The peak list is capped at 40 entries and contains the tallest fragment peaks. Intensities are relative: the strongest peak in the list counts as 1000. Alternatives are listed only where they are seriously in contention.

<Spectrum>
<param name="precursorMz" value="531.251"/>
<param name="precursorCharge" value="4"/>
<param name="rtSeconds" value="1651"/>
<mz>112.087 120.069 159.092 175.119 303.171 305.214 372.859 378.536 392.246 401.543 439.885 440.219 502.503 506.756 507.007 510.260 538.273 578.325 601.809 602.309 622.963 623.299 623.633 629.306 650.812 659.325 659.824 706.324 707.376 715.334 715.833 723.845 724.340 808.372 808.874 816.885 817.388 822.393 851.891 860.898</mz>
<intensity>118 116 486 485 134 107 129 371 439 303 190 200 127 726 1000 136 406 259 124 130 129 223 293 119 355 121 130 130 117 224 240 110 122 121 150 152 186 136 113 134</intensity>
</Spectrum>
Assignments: 175.119 (y1 +R) | 538.273 (y4 +PHE) | 303.171 (y7³⁺ +RGR) | 378.536 (y9³⁺ +PE) | 392.246 (b1 +(tmtpro)-S) | 578.325 (b2 +W) | 822.393 (b4 +ED) | 510.260 (y8-NH3²⁺) | 601.809 (y10-H3PO4²⁺) | 659.325 (y11-H3PO4²⁺) | 723.845 (y12-H3PO4²⁺) | 816.885 (y13-H3PO4²⁺) | 506.756 (parent-H3PO4⁴⁺) | 112.087 (immonium R-NH3) | 159.092 (immonium W) | 305.214 (cleaved tag) | 507.007 (parent-H3PO4⁴⁺ 13C) | 602.309 (y10-H3PO4²⁺ 13C) | 659.824 (y11-H3PO4²⁺ 13C) | 724.340 (y12-H3PO4²⁺ 13C) | 817.388 (y13-H3PO4²⁺ 13C)
Putative peptide: (tmtpro)-SWEDS(ph)PERGRPHER, 0.99
Modified residues: a TMTpro tag on the N-terminus and phosphorylation on S5
Elemental formula: C80[13C]7H134N27[15N]2O31P
Protein match: Tight junction protein 2 (TJP2, Q9UDY2)
Position in protein: 170-183
Species: Homo sapiens
Residues whose order the peaks leave open: E3-D4, P6-E7, R8-R10, P11-E13

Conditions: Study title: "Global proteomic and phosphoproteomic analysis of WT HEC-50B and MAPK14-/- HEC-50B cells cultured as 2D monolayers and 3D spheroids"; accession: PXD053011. Origin (species): Homo sapiens. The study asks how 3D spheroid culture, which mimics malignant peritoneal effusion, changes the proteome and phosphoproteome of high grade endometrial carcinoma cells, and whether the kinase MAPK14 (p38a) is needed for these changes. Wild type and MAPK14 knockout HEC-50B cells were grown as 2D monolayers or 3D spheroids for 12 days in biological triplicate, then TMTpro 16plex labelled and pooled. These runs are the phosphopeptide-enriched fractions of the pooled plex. The sample: strain: HEC-50B; material: cells; time: 12 days culture; extract: phosphopeptides (Fe-NTA enrichment); mixed conditions: wild type and MAPK14 knockout, 2D monolayer and 3D spheroid; fraction: 4. Proteins were digested with trypsin. Acquisition details: instrument Orbitrap Exploris 480, fragmentation HCD.